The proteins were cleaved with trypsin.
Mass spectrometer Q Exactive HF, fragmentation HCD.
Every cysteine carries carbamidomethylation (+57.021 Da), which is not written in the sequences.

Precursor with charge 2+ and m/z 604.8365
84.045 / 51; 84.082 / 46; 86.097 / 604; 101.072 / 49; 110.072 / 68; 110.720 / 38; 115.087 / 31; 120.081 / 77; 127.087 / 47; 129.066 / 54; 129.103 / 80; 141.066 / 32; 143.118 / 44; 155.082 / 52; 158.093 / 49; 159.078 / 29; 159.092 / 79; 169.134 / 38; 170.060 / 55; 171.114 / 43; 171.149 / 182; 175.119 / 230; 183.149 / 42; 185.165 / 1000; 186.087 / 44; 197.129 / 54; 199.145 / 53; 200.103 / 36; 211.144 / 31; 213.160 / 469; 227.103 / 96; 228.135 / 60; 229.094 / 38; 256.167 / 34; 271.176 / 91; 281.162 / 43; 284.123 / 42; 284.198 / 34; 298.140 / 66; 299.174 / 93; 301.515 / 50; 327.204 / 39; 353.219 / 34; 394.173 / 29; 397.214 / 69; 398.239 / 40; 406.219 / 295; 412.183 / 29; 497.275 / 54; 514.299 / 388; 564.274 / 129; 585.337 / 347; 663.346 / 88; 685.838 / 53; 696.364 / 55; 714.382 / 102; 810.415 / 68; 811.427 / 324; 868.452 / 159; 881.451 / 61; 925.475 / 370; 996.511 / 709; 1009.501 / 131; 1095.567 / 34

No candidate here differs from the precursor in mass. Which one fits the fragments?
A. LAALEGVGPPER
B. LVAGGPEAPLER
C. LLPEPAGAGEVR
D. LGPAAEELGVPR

Option: B; peptide: LVAGGPEAPLER.

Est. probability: 99%
Peaks accounted for:
84.045 → immonium E-H2O
86.097 → immonium L/I
101.072 → internal AG-CO
127.087 → internal GP-CO
129.066 → internal AG
143.118 → internal VA-CO
155.082 → internal GP
158.093 → y1-NH3
171.114 → internal VA
175.119 → y1
183.149 → internal PL-CO
185.165 → a2
186.087 → internal AGG
211.144 → internal PL
213.160 → b2
227.103 → internal PE
228.135 → internal VAG
284.123 → internal GPE
284.198 → b3
298.140 → internal PEA
397.214 → y7-H2O 2+
398.239 → b5
406.219 → y7 2+
497.275 → y4-NH3
514.299 → y4
585.337 → y5
696.364 → y6-H2O
714.382 → y6
811.427 → y7
868.452 → y8
925.475 → y9
996.511 → y10
1095.567 → y11